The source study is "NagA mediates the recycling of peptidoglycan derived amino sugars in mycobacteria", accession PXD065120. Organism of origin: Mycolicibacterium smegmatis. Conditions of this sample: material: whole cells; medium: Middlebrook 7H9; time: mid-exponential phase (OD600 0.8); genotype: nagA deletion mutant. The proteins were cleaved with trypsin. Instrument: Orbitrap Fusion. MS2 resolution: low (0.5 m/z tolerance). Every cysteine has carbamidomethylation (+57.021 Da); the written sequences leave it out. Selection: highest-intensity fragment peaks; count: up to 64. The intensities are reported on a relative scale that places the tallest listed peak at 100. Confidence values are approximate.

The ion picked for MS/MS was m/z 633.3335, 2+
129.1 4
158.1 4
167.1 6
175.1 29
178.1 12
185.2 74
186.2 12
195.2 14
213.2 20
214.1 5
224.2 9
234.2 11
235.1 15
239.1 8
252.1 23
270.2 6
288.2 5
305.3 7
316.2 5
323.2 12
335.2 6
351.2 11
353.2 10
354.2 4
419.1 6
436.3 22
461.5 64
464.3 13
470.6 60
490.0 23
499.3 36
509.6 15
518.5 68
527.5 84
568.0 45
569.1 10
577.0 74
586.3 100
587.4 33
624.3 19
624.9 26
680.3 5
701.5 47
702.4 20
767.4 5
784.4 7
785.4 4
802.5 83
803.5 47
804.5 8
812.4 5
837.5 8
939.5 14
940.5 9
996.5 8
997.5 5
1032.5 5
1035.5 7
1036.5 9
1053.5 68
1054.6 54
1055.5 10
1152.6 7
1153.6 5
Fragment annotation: 175.1 [y_1], 288.2 [y_2], 499.3 [y_4], 586.3 [y_5], 701.5 [y_6], 351.2 [y_6++], 802.5 [y_7], 939.5 [y_8], 470.6 [y_8++], 996.5 [y_9], 1053.5 [y_10], 527.5 [y_10++], 1152.6 [y_11], 577.0 [y_11++], 213.2 [b_2], 464.3 [b_5], 680.3 [b_7], 767.4 [b_8], 158.1 [y_1-NH3], 784.4 [y_7-H2O], 1035.5 [y_10-H2O], 1036.5 [y_10-NH3], 195.2 [b_2-H2O], 252.1 [b_3-H2O], 185.2 [a_2], 436.3 [a_5], 490.0 [b_10++ or y_9-H2O++], 624.3 [precursor-H2O++], 587.4 [y_5 isotope], 702.4 [y_6 isotope], 803.5 [y_7 isotope], 940.5 [y_8 isotope], 997.5 [y_9 isotope], 1054.6 [y_10 isotope], 1153.6 [y_11 isotope]
Shortlist:
1. IVGGHTDSPNLR: 0.99
Molecular formula: C53H88N18O18
Calculated monoisotopic mass: 1264.6524 Da
Error: +0.0 ppm
Explained intensity: 72%
Cleavages seen: 10 of 11
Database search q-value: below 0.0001
Protein match: Probable M18 family aminopeptidase 2 (apeB, I7FLC6)
Taxon: Mycolicibacterium smegmatis
Neutral mass: 1264.652 Da
Order not fixed by the main ion series: P9-N10